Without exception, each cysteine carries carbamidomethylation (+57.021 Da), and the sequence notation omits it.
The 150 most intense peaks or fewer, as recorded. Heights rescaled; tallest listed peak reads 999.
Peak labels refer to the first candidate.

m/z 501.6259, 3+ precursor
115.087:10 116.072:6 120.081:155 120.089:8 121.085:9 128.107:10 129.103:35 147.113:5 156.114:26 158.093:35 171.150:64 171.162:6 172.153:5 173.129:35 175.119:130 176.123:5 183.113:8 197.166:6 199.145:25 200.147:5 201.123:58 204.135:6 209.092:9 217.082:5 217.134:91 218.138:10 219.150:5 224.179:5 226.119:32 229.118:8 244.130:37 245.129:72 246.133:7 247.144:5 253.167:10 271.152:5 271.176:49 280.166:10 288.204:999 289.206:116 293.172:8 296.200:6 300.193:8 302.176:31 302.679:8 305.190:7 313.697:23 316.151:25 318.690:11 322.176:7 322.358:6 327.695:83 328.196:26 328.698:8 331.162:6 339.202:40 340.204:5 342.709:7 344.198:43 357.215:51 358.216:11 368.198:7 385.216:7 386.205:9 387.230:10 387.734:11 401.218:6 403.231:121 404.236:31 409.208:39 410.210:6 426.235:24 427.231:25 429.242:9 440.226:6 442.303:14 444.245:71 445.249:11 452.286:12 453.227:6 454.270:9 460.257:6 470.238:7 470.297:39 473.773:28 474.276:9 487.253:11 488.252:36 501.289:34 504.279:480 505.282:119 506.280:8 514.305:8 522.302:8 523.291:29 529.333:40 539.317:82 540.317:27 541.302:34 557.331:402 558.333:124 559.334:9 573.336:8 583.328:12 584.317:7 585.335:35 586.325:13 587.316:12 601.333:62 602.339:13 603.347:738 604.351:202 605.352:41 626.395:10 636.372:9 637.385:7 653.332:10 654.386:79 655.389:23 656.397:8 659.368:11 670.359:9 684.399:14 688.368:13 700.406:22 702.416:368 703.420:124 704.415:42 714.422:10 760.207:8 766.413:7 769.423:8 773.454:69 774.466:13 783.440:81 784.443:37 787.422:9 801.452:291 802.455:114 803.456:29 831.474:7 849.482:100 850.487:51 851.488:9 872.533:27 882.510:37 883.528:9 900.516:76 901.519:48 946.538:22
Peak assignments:
F immonium	120.081
F immonium M+1	121.085
y1-17	158.093
int VV-28	171.150
int VV-28 M+1	172.153
int IS-28	173.129
y1	175.119
y1 M+1	176.123
int IS-18	183.113
int VV	199.145
int VV M+1	200.147
int IS	201.123
int TD	217.082
int PF-28	217.134
int PF-28 M+1	218.138
int FV-28	219.150
b2-18	226.119
int DL	229.118
b2	244.130
int PF	245.129
int PF M+1	246.133
int FV	247.144
y2-17	271.176
y2	288.204
y2 M+1	289.206
y5-18(2+)	293.172
int VVT	300.193
y5(2+)	302.176
y5(2+) M+1	302.679
int VTD	316.151
b6-18(2+)	318.690
b6(2+)	327.695
b6(2+) M+1	328.196
b6(2+) M+2	328.698
b3-18	339.202
b3-18 M+1	340.204
y6-18(2+)	342.709
int PFV	344.198
b3	357.215
int LPF	358.216
y3-18	385.216
y3-17	386.205
y3	403.231
y3 M+1	404.236
b4-18	426.235
int KISL	442.303
b4	444.245
int SLPF	445.249
y8(2+)	473.773
y8(2+) M+1	474.276
y4-17	487.253
y4	504.279
y4 M+1	505.282
a5	529.333
b5-18	539.317
b5-18 M+1	540.317
b5	557.331
b5 M+1	558.333
b5 M+2	559.334
y5-18	585.335
y5-17	586.325
y5	603.347
y5 M+1	604.351
y5 M+2	605.352
b6-18	636.372
b6	654.386
b6 M+1	655.389
b6 M+2	656.397
y6-18	684.399
y6	702.416
y6 M+1	703.420
a7	773.454
b7-18	783.440
b7-18 M+1	784.443
b7	801.452
b7 M+1	802.455
b7 M+2	803.456
y7-18	831.474
y7	849.482
y7 M+1	850.487
y7 M+2	851.488
b8-18	882.510
b8	900.516
b8 M+1	901.519
y8	946.538
Hits:
- DKISLPFVVTDLR (very strong, 99%)
Modified residues: none
Formula: C69H115N17O20
Monoisotopic mass: 1501.8504 Da
Precursor mass error: +3.6 ppm
Intensity explained: 88%
Source protein: DDB1- and CUL4-associated factor 15 (DCAF15, Q66K64)
Order not shown by the fragments: D1-K2

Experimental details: The sample was prepared from Homo sapiens. Note that fragmentation was by HCD.